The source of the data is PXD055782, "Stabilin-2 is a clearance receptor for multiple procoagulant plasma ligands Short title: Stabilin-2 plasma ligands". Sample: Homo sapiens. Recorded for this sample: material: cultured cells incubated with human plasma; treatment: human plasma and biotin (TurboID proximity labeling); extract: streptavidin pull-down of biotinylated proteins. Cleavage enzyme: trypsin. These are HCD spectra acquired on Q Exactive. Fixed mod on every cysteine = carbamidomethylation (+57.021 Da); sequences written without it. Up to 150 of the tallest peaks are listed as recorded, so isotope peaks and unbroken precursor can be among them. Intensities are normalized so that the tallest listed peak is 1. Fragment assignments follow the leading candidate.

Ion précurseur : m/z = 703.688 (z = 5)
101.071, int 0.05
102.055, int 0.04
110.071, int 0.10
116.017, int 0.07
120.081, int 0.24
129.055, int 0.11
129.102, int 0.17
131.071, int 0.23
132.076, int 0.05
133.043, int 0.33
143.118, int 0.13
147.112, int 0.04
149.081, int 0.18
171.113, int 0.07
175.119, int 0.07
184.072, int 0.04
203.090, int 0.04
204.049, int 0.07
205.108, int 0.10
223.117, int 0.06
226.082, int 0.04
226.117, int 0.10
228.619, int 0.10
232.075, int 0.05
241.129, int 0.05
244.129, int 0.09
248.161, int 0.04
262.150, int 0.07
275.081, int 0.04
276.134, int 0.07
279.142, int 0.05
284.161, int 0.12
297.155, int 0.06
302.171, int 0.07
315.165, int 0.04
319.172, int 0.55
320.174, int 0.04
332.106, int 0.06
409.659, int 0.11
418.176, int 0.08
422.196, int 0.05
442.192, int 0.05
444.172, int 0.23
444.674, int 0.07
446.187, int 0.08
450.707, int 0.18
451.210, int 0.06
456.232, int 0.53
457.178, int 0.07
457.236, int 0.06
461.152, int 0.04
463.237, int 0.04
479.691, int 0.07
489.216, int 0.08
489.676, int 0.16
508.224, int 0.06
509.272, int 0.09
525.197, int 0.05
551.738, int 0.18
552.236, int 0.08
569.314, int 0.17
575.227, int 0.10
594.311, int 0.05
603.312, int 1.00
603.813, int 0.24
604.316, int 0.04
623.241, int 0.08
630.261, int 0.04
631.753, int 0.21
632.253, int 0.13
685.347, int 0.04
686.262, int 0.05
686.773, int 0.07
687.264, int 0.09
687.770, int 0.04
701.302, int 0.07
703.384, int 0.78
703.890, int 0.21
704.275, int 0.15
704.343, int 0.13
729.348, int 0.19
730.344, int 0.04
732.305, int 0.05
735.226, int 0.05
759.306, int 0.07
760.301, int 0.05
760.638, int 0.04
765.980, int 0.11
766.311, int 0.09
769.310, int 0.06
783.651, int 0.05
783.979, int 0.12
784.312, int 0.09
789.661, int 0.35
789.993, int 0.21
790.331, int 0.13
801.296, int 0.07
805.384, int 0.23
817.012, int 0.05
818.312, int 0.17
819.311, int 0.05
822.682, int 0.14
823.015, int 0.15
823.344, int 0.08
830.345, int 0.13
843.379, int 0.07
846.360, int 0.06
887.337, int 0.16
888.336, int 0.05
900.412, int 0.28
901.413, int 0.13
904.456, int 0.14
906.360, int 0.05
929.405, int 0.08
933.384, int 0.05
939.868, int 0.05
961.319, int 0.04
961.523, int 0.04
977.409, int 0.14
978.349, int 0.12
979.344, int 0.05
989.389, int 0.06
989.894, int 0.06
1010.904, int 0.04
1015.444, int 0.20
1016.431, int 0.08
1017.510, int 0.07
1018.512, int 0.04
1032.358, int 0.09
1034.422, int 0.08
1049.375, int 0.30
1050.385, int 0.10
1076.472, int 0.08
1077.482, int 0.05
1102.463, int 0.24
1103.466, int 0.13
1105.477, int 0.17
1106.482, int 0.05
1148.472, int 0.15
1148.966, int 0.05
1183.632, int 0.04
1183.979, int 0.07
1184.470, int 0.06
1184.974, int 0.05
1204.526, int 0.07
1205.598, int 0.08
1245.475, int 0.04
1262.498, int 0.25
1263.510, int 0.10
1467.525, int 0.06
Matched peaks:
y1 +R 175.119
y2 +S 262.150
y3 +G 319.172
y4 +H 456.232
y4++ 228.619
y5 +I 569.314
y6 +C 729.348
y7 +N 843.379
y7++ 422.196
y8 +G 900.412
y8++ 450.707
y9 +D 1015.444
y9++ 508.224
y10 +S 1102.463
y10++ 551.738
y11 +C 1262.498
y11++ 631.753
y13++ +FQ 769.310
y16++ +PDE 939.868
y18+++ +CR 732.305
y19+++ +T 765.980
y20+++ +A 789.661
y21+++ +V 822.682
y22+++ +A 846.360
b2 +DK 244.129
b4 +SD 446.187
b5 +E 575.227
b7 +EN 818.312
b7++ 409.659
b8 +C 978.349
b8++ 489.676
b9 +A 1049.375
b9++ 525.197
b17++ 989.389
y8-NH3++ 442.192
y11-NH3 1245.475
y11-NH3++ 623.241
y12-H2O++ 686.773
y12-NH3++ 687.264
b2-H2O 226.117
b6-H2O 686.262
b7-NH3 801.296
b8-NH3 961.319
b9-NH3 1032.358
internal AV-CO 143.118
internal AV 171.113
internal CA 232.075
internal NC 275.081
internal FQ 276.134
internal SDE 332.106
internal SDEE 461.152
Q immonium 101.071
E immonium 102.055
H immonium 110.071
F immonium 120.081
C(cam) immonium 133.043
y3 iso1 320.174
y8++ iso1 451.210
y4 iso1 457.236
y10++ iso1 552.236
y11++ iso1 632.253
y12-NH3++ iso1 687.770
y19+++ iso1 766.311
y20+++ iso1 789.993
y20+++ iso2 790.331
b7 iso1 819.311
y21+++ iso1 823.015
y21+++ iso2 823.344
y8 iso1 901.413
b8 iso1 979.344
b17++ iso1 989.894
b9 iso1 1050.385
y10 iso1 1103.466
y11 iso1 1263.510
Interpretation: DKSDEENCAVATCRPDEFQCSDGNCIHGSR
Est. probability: 98%
Modifications: only the fixed ones
Calculated mass: 3513.4038 Da
Backbone bonds with an ion: 22 of 29
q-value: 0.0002
Species: Homo sapiens
Precursor neutral mass: 3513.404 Da
Order not shown by the fragments: D1-K2, S3-D4, E6-N7, C13-R14, P15-E17, F18-Q19